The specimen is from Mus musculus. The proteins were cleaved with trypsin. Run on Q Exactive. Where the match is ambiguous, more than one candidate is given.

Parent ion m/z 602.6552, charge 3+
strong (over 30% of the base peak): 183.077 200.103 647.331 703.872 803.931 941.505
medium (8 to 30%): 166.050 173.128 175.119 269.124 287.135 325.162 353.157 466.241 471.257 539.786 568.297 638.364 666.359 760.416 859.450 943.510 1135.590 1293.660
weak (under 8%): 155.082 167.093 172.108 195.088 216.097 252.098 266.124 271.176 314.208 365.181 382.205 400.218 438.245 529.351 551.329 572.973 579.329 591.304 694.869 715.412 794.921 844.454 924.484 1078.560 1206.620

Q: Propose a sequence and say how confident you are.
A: AQSLLSAGHPEGEQIIR, 99%

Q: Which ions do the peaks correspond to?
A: 167.093 -> int. GH-CO, 172.108 -> a2, 175.119 -> y1, 183.077 -> b2-NH3, 195.088 -> int. GH, 200.103 -> b2, 216.097 -> int. QS, 266.124 -> int. AGH, 269.124 -> b3-H2O, 271.176 -> y2-NH3, 287.135 -> b3, 314.208 -> int. SLL, 353.157 -> int. SAGH, 382.205 -> b4-H2O, 400.218 -> b4, 471.257 -> y8++, 529.351 -> y4, 539.786 -> y9++, 568.297 -> y10++, 647.331 -> y12++, 694.869 -> y13-H2O++, 703.872 -> y13++, 715.412 -> y6, 760.416 -> y14++, 794.921 -> y15-H2O++, 803.931 -> y15++, 844.454 -> y7, 859.450 -> y16-NH3++, 924.484 -> y8-NH3, 941.505 -> y8, 1078.560 -> y9, 1135.590 -> y10, 1206.620 -> y11, 1293.660 -> y12